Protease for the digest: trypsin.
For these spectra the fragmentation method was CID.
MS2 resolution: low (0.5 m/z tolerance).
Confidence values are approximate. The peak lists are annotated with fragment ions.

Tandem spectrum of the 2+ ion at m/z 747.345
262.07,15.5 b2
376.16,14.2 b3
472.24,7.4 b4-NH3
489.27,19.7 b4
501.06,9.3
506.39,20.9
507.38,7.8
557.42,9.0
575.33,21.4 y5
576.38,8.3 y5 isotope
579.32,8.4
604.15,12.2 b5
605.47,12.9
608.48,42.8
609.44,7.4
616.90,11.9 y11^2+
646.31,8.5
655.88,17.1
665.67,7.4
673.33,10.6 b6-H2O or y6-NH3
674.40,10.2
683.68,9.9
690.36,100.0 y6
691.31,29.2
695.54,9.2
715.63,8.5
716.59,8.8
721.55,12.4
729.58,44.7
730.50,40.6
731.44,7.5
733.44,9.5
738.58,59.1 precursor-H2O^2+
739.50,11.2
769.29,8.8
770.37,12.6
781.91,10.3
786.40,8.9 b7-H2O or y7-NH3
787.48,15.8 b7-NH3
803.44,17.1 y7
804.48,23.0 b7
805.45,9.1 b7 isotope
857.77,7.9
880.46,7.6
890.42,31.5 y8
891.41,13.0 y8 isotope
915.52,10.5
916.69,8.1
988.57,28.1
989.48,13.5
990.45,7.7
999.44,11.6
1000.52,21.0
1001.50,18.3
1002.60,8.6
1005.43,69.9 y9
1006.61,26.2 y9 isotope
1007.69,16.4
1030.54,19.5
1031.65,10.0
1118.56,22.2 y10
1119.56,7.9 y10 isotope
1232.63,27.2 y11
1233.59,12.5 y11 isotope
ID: NFNIDSLN(+0.98)GDQQK (0.90)
Elemental formula: C62H96N18O25 | Monoisotopic mass: 1492.6794 Da | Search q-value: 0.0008 | Protein: site-specific DNA-methyltransferase (adenine-specific) (SAMN02745229_03904, A0A1M6FG13) | Position in protein: 216-228 | Precursor neutral mass: 1492.675 Da | Order not shown by the fragments: N1-F2, G9-K13